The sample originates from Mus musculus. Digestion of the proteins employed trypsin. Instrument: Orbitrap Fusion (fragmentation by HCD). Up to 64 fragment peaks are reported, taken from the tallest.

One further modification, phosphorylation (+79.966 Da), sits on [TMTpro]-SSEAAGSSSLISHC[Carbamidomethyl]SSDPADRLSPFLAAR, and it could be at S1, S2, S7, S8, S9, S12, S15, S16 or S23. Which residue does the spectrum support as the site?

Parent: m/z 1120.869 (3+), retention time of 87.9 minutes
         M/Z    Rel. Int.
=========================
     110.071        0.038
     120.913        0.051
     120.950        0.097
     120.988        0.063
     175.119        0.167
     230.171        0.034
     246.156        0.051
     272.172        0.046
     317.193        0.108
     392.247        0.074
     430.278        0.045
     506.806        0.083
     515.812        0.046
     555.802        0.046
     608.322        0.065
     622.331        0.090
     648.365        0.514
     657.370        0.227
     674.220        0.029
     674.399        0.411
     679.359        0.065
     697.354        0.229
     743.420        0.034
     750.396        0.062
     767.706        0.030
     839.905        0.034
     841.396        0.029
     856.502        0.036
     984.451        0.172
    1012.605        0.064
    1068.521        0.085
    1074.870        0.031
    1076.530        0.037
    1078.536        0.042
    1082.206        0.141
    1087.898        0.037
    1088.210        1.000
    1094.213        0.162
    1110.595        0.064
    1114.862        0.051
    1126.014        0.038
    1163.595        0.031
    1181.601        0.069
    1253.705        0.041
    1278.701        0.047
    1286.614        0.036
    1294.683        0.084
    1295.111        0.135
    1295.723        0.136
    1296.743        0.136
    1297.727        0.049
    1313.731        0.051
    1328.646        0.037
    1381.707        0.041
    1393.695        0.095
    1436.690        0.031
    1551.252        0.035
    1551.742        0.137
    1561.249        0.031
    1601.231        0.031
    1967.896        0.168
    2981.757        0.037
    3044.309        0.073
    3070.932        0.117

[TMTpro]-SSEAAGSSSLISHC[Carbamidomethyl]SSDPADRLS[Phospho]PFLAAR, modified at S23. Fits S23, not S16: y12^2 at 697.354, b17^2 at 984.451 and b17 at 1967.896. Looking at y12^2 at 697.354, b17^2 at 984.451 and b17 at 1967.896, the match is with S23, not with S15. The signal assigned to y12^2 at 697.354, b17^2 at 984.451 and b17 at 1967.896 is compatible with S23 and not with S12.

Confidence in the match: 99%
Peak labels: {"175.119": "y1", "246.156": "y2", "317.193": "y3", "430.278": "y4", "674.399": "y6", "841.396": "y7", "1393.695": "y12", "697.354": "y12^2", "392.247": "b1", "608.322": "b3", "679.359": "b4", "750.396": "b5", "1068.521": "b9", "1181.601": "b10", "1294.683": "b11", "1381.707": "b12", "839.905": "b14^2", "1967.896": "b17", "984.451": "b17^2", "1126.014": "b20^2", "657.370": "y6-NH3", "743.420": "y7-H3PO4", "856.502": "y8-H3PO4", "1012.605": "y9-H3PO4", "506.806": "y9-H3PO4^2", "1295.723": "y12-H3PO4", "648.365": "y12-H3PO4^2", "1163.595": "b10-H2O", "1295.111": "b23-H3PO4^2", "1088.210": "precursor-H3PO4^3", "1114.862": "precursor-H2O^3", "110.071": "H immonium"}